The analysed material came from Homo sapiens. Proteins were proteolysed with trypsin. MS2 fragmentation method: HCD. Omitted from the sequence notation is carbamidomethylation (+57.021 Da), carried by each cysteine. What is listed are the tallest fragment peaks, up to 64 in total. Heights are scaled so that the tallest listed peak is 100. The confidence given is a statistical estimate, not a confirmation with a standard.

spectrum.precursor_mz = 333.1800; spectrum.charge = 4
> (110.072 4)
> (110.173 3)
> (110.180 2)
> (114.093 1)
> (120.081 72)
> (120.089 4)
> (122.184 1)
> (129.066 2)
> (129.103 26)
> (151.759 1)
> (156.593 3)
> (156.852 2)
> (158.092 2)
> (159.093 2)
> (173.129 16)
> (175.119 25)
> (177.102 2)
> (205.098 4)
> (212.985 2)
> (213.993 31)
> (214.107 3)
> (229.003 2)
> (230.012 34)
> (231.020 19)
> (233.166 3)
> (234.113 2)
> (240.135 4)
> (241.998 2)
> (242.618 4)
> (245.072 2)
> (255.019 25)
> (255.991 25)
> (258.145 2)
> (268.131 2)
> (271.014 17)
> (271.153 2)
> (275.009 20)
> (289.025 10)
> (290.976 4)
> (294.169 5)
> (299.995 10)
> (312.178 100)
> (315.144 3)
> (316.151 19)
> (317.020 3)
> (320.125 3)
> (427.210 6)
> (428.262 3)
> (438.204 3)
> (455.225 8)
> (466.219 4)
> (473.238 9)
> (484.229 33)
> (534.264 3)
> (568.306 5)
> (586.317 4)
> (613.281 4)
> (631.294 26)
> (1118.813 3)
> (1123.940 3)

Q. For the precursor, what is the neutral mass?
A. Neutral mass = 4 × (m/z − 1.00728) = 1328.691 Da.

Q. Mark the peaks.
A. imm(H) at 110.072 | imm(F) at 120.081 | y2^2+ at 156.593 | y1-17 at 158.092 | y1 at 175.119 | y3-18^2+ at 205.098 | y3^2+ at 214.107 | internal-KE-18 at 240.135 | y4^2+ at 242.618 | internal-KE at 258.145 | y2-18 at 294.169 | y2 at 312.178 | y5^2+ at 316.151 | internal-FGD at 320.125 | y3 at 427.210 | y4-18 at 466.219 | internal-KEQS at 473.238 | y4 at 484.229 | b5-18 at 568.306 | b5 at 586.317 | y5-18 at 613.281 | y5 at 631.294

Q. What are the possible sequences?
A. LKEQSIFGDHR
Match confidence: very strong
Lower-ranked matches: -

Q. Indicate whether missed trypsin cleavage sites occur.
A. Uncut after K2; total 1.

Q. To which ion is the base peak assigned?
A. m/z 312.178: y2, the last 2 residues (HR), charge 1+.

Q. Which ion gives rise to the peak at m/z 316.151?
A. m/z 316.151 is assigned as y5^2+, that is, the last 5 residues (FGDHR), charge 2+.